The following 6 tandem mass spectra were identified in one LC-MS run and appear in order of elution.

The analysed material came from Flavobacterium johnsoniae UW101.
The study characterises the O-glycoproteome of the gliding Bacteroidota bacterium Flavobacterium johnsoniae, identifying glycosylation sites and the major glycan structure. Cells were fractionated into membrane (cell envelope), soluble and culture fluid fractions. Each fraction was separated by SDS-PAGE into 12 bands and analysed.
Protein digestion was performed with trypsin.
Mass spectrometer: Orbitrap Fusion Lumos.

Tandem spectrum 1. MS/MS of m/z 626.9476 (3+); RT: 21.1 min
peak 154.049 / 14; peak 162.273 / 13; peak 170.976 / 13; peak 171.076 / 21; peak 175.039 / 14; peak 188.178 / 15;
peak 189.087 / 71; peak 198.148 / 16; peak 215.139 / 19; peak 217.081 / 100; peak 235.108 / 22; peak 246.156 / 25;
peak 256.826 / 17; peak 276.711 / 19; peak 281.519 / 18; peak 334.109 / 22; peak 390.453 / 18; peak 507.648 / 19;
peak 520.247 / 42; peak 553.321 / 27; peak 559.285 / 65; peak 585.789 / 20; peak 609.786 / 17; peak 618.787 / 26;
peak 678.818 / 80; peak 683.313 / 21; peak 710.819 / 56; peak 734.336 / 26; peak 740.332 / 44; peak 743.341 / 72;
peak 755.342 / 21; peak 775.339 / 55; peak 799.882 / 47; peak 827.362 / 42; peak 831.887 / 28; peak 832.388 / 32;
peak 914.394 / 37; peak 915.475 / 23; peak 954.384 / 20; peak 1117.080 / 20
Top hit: SEIEGEM(+15.99)GDSKM(+15.99)GLHAR (0.90)
Elemental formula: C74H123N23O30S2 | Organism: Flavobacterium johnsoniae | Order not fixed by the main ion series: S1-E2, G5-D9, S10-M12, G13-H15, A16-R17
Fragment matches: 217.081 -> b(2)+; 678.818 -> y(13)-CH4SO++; 743.341 -> y(14)-CH4SO++; 189.087 -> a(2)+; 710.819 -> y(13)++; 775.339 -> y(14)++; 799.882 -> y(15)-CH4SO++; 832.388 -> y(15)++ iso1; 831.887 -> y(15)++; 553.321 -> y(5)+; 246.156 -> y(2)+; 915.475 -> y(8)+; 334.109 -> int(GEM(+15.99))

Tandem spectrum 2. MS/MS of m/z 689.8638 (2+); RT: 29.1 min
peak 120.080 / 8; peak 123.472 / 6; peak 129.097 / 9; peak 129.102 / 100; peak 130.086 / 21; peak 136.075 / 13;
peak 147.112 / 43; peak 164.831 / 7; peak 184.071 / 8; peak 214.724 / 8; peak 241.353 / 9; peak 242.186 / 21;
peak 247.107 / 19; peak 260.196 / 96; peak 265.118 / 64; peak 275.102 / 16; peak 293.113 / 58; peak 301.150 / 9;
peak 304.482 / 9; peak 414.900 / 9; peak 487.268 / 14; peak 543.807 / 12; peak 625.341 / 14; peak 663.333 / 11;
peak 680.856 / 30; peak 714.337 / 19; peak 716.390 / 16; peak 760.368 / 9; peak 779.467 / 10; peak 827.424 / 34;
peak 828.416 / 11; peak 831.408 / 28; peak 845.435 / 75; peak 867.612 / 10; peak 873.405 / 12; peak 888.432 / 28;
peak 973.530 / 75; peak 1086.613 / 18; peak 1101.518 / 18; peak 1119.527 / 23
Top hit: EYLKENNLDLK (0.99)
Elemental formula: C61H99N15O21 | Organism: Flavobacterium johnsoniae | Order not fixed by the main ion series: N6-D9
Fragment matches: 129.102 -> y(1)-H2O+; 260.196 -> y(2)+; 973.530 -> y(8)+; 845.435 -> y(7)+; 265.118 -> a(2)+; 293.113 -> b(2)+; 147.112 -> y(1)+; 827.424 -> y(7)-H2O+; 680.856 -> parent-H2O++; 1119.527 -> b(9)+; 242.186 -> y(2)-H2O+; 130.086 -> y(1)-NH3+; 1101.518 -> b(9)-H2O+; 1086.613 -> y(9)+; 275.102 -> b(2)-H2O+; 716.390 -> y(6)+; 487.268 -> y(8)++; 625.341 -> y(10)++; 136.075 -> immonium Y; 873.405 -> b(7)-H2O+; 543.807 -> y(9)++; 663.333 -> b(5)+

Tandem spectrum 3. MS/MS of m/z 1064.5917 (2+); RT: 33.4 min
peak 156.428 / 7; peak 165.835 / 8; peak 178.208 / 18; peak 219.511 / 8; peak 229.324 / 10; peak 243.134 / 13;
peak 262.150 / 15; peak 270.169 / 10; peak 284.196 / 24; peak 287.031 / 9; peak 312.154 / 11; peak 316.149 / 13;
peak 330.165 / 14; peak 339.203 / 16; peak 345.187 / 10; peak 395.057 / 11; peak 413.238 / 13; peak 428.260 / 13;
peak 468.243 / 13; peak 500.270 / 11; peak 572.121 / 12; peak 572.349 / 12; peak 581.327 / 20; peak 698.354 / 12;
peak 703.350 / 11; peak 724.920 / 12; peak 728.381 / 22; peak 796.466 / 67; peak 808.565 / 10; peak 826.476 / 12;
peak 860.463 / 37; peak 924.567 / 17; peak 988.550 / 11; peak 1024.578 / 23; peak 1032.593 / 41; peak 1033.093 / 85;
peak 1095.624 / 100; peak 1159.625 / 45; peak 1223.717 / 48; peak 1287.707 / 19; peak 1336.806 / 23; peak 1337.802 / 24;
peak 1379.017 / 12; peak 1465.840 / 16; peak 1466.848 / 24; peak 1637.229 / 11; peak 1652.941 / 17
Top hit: GIIESVELKGNKPQIIM(+15.99)SR (0.99)
Elemental formula: C92H162N26O29S | Organism: Flavobacterium johnsoniae | Order not fixed by the main ion series: G1-I3, V6-E7, G10-N11, P13-M17, S18-R19
Fragment matches: 1095.624 -> y(10)-CH4SO+; 1033.093 -> parent-CH4SO++ iso1; 796.466 -> y(7)-CH4SO+; 1223.717 -> y(11)-CH4SO+; 1159.625 -> y(10)+; 1032.593 -> parent-CH4SO++; 860.463 -> y(7)+; 1337.802 -> y(12)-CH4SO+ iso1; 284.196 -> b(3)+; 1466.848 -> y(13)-CH4SO+ iso1; 1336.806 -> y(12)-CH4SO+; 728.381 -> b(7)+; 581.327 -> b(6)-H2O+; 1287.707 -> y(11)+; 339.203 -> int(PQI); 1465.840 -> y(13)-CH4SO+; 262.150 -> y(2)+; 330.165 -> int(IES); 316.149 -> int(ESV); 428.260 -> int(KGNK); 413.238 -> b(4)+; 988.550 -> y(8)+; 500.270 -> b(5)+; 312.154 -> int(IES-H2O); 345.187 -> y(3)-CH4SO+

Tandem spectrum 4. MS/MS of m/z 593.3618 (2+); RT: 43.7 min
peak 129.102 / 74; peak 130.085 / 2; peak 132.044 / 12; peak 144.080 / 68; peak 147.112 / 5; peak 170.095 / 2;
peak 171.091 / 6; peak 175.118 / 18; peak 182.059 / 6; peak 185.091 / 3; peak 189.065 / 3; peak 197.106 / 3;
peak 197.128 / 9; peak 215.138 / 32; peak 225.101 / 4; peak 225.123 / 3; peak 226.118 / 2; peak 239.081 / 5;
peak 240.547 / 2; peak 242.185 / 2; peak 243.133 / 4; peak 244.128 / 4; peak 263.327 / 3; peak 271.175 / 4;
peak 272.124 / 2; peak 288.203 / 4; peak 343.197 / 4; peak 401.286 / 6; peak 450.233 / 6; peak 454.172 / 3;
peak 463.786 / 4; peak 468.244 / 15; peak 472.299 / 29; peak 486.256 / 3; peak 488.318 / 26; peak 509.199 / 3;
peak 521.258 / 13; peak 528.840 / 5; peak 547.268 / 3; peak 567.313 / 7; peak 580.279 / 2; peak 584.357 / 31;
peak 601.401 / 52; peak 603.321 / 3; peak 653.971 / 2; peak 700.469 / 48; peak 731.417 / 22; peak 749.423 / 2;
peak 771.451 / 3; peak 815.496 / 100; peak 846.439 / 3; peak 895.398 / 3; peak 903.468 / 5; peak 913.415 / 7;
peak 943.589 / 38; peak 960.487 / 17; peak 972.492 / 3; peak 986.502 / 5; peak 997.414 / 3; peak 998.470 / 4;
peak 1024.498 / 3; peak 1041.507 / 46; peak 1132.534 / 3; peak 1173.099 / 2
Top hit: EIKDVLSLLR (0.99)
Elemental formula: C53H96N14O16 | Organism: Flavobacterium johnsoniae | Order not fixed by the main ion series: none
Fragment matches: 815.496 -> y(7)+; 601.401 -> y(5)+; 700.469 -> y(6)+; 943.589 -> y(8)+; 215.138 -> a(2)+; 584.357 -> parent-H2O++; 472.299 -> y(8)++; 488.318 -> y(4)+; 175.118 -> y(1)+; 468.244 -> b(4)-H2O+; 567.313 -> b(5)-H2O+; 401.286 -> y(3)+; 528.840 -> y(9)++; 288.203 -> y(2)+; 243.133 -> b(2)+; 343.197 -> int(KDV); 271.175 -> y(2)-NH3+; 463.786 -> y(8)-NH3++; 244.128 -> int(KD); 486.256 -> b(4)+; 225.123 -> b(2)-H2O+; 242.185 -> int(IK)

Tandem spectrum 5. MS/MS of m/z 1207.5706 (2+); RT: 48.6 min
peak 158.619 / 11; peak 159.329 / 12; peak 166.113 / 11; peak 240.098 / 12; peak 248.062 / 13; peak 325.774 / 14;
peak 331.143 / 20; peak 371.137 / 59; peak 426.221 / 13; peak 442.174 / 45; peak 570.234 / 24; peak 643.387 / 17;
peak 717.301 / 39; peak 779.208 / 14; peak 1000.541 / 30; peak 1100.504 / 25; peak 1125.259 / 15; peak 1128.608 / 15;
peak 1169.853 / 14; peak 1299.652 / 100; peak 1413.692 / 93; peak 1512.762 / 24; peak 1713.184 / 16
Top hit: (-17.03)-QQMAQFGQVNPSDEEVQGIVAR (0.90)
Elemental formula: C102H160N30O36S | Organism: Flavobacterium johnsoniae | Order not fixed by the main ion series: Q1-Q2, G7-Q8, P11-D13, E14-V16, Q17-R22
Fragment matches: 1299.652 -> y(12)+; 1413.692 -> y(13)+; 371.137 -> b(3)+; 442.174 -> b(4)+; 717.301 -> b(6)+; 1000.541 -> y(9)+; 570.234 -> b(5)+; 1512.762 -> y(14)+; 331.143 -> int(QMA); 643.387 -> y(6)+; 240.098 -> b(2)+

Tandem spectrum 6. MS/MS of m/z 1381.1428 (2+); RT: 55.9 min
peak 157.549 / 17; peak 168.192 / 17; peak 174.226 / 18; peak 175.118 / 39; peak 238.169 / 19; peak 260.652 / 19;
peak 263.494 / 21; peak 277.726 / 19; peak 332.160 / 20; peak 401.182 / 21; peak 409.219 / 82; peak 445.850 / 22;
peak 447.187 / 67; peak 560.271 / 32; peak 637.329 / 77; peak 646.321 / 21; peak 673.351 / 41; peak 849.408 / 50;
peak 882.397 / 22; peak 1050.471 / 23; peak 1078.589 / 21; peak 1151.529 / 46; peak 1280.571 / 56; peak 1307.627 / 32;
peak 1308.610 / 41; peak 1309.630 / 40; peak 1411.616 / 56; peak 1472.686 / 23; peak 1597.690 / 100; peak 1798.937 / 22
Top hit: GLSYAPYADLIWMETSNPDLDYAR (0.90)
Elemental formula: C125H181N29O40S | Organism: Flavobacterium johnsoniae | Order not fixed by the main ion series: G1-I11, T15-N17, P18-D19, L20-D21, Y22-A23
Fragment matches: 1597.690 -> y(13)+; 409.219 -> y(3)+; 637.329 -> y(5)+; 447.187 -> int(PYAD); 1280.571 -> y(11)+; 1411.616 -> y(12)+; 849.408 -> y(7)+; 1151.529 -> y(10)+; 673.351 -> int(PYADLI); 175.118 -> y(1)+; 560.271 -> int(PYADL); 332.160 -> int(YAP)